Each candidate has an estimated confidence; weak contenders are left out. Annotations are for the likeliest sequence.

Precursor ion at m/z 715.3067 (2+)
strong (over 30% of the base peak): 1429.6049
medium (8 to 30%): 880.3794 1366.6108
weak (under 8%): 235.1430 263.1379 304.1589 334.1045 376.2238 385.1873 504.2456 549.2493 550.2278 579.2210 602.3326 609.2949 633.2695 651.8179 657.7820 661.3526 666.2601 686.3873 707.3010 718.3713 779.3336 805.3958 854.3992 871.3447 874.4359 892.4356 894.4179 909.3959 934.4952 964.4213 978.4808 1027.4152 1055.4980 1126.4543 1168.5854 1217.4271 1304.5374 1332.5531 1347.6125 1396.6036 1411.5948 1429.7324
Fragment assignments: 304.1589 y2; 579.2210 y4; 779.3336 y6; 880.3794 y7; 1027.4152 y8; 1332.5531 y11; 550.2278 b5; 1126.4543 b10; 657.7820 y11-H2O++; 385.1873 b4-H2O; 633.2695 b6-H2O; 1429.6049 precursor
Proposed sequence: PASFM[+15.9949]TSIC[+57.0215]DER, 99%
Modified residues: oxidation on M5 and carbamidomethylation on C9
Formula: C58H92N16O22S2
Theoretical neutral mass: 1428.6014 Da
Mass error: -1.8 ppm
Explained intensity: 63%
Backbone bonds with an ion: 6 of 11
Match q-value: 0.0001
Source protein: ATP-citrate synthase (Acly, Q91V92)
Protein positions: 827-838
Neutral mass: 1428.599 Da
Stretches of unproven order: A2-F4, S7-I8, C9-D10, E11-R12

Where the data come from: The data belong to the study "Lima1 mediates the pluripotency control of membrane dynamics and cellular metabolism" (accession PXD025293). Biological source: Mus musculus. Experimental condition: treatment: proximity-dependent biotinylation of Lima1 interactors; extract: anti-biotin antibody enrichment of biotinylated peptides. enzyme=trypsin. Spectra were acquired on timsTOF Pro. Peaks come from MaxQuant's processed lists, in which most multiply charged fragments are given as 1+.